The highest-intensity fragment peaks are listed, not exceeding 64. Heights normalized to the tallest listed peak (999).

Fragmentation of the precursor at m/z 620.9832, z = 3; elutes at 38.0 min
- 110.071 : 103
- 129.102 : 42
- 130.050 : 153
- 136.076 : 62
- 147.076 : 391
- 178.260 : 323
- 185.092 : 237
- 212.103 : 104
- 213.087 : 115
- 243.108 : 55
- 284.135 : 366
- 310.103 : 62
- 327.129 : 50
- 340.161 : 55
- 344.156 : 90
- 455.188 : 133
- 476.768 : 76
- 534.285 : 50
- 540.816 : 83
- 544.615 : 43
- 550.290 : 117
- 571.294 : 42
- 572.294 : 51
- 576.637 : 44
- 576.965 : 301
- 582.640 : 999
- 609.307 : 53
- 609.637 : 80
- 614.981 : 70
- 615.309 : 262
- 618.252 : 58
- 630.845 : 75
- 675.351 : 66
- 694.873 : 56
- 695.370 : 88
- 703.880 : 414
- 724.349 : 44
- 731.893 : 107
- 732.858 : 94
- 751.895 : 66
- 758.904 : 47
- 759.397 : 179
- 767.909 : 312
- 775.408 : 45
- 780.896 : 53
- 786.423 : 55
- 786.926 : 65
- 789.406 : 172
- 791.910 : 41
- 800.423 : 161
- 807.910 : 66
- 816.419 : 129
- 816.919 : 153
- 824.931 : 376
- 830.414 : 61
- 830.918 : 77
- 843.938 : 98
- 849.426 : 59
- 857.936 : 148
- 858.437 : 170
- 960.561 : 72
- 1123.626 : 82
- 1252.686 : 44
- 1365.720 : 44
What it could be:
1) DPNQYYKIRSQAIHQ - 0.99
Mods: none
Molecular formula: C82H125N25O25
Cleavages seen: 10 of 14
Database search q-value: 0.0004
Source protein: Lysine--tRNA ligase (KARS1, Q15046)
Species: Homo sapiens
Neutral mass: 1859.928 Da
Order not shown by the fragments: I8-A12
What each peak is:
- 582.64: y14^3
- 703.88: y11^2
- 147.08: y1
- 824.93: y13^2
- 284.14: y2
- 767.91: y12^2
- 615.31: prec-NH3^3
- 185.09: a2
- 759.40: y12-NH3^2
- 789.41: b13^2
- 858.44: b14^2 isotope
- 130.05: y1-NH3
- 816.92: y13-NH3^2 isotope
- 857.94: b14^2
- 455.19: b4
- 816.42: y13-NH3^2
- 550.29: y13^3
- 213.09: b2
- 212.10: internal PN
- 110.07: imm(H)
- 732.86: b12^2
- 695.37: y11-NH3^2
- 540.82: y9^2
- 476.77: y8^2
- 614.98: prec-H2O^3
- 136.08: imm(Y)
- 310.10: b3-NH3
- 849.43: b14-NH3^2
- 618.25: b5
- 694.87: y11-H2O^2
- 340.16: internal PNQ
- 243.11: internal NQ
- 780.90: b13-NH3^2
- 327.13: b3
- 758.90: y12-H2O^2
- 724.35: b12-NH3^2

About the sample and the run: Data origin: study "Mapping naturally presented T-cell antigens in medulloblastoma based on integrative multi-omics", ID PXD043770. Source species: Homo sapiens. Experimental condition: material: brain tumor tissue; clinical group: medulloblastoma; extract: HLA class II immunoprecipitation (Tü39 and L243). No protease step here; the peptides were measured undigested. Tandem mass spectra were obtained on Orbitrap Fusion Lumos by means of HCD fragmentation.